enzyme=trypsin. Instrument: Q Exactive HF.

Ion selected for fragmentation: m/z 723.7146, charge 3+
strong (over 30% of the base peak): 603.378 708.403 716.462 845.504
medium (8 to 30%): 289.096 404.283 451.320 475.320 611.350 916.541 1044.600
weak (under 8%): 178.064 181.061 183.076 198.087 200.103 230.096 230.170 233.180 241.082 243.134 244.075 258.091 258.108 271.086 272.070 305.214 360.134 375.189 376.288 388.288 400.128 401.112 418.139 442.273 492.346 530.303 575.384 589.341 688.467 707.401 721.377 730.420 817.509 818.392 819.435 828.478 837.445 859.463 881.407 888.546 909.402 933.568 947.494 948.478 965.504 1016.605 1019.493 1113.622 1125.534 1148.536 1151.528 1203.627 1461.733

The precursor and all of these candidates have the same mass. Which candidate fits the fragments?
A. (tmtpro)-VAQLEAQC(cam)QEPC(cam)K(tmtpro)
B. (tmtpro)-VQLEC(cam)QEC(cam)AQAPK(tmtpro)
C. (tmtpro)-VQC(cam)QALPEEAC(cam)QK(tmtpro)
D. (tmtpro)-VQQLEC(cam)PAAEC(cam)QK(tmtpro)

A, that is, (tmtpro)-VAQLEAQC(cam)QEPC(cam)K(tmtpro).

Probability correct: 0.99
Fragment annotation: y3 (708.403), b3 (603.378), b5 (845.504), b4 (716.462), b6 (916.541), y2 (611.350), y1 (451.320), b7 (1044.600), b1 (404.283), b2 (475.320), int. QC(cam) (289.096), y4 (837.445), y4-H2O (819.435), int. C(cam)QE (418.139), int. AQ (200.103), tag ion (305.214), int. QE (258.108), a5 (817.509), int. LE (243.134), a1 (376.288), a4 (688.467), y5-NH3 (948.478), b10 (1461.733), int. C(cam)QE-H2O (400.128), y6 (1125.534), y5 (965.504), a3 (575.384), a7 (1016.605), int. PC(cam) (258.091), int. PC(cam)-CO (230.096), int. AQC(cam) (360.134), y5-H2O (947.494), b5-NH3 (828.478), a6 (888.546)